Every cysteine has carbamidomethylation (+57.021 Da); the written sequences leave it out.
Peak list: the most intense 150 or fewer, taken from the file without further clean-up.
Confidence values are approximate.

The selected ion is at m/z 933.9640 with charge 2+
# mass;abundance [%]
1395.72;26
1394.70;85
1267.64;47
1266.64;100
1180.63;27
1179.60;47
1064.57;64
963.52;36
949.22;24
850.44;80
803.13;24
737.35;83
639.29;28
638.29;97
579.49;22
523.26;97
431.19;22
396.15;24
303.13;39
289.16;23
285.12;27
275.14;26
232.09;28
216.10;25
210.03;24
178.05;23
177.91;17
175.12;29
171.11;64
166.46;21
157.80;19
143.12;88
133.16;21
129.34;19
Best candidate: AVSSGAQSDTLLVDSFNR
Assignment confidence: very strong, 99%
Competing matches: none
Molecular formula: C78H127N23O30; Precursor mass error: +0.8 ppm; Explained intensity: 74%; Cleavages seen: 12 of 17; Source protein: Uncharacterized protein (LtaPh_1612200, A0A640KCQ4); Order not shown by the fragments: A1-V2, S3-A6, S15-F16
Marked peaks:
175.12  y1
289.16  y2
523.26  y4
638.29  y5
737.35  y6
850.44  y7
963.52  y8
1064.57  y9
1179.60  y10
1266.64  y11
1394.70  y12
171.11  b2
143.12  a2
216.10  int QS
232.09  int SSG
303.13  int SSGA
639.29  y5 isotope
1267.64  y11 isotope

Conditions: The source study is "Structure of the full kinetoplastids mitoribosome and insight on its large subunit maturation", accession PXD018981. Species listed for the study: Leishmania tarentolae and Trypanosoma cruzi cruzi. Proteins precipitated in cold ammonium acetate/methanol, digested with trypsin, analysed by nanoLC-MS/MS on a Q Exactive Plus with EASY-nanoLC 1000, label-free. Proteolysis: trypsin.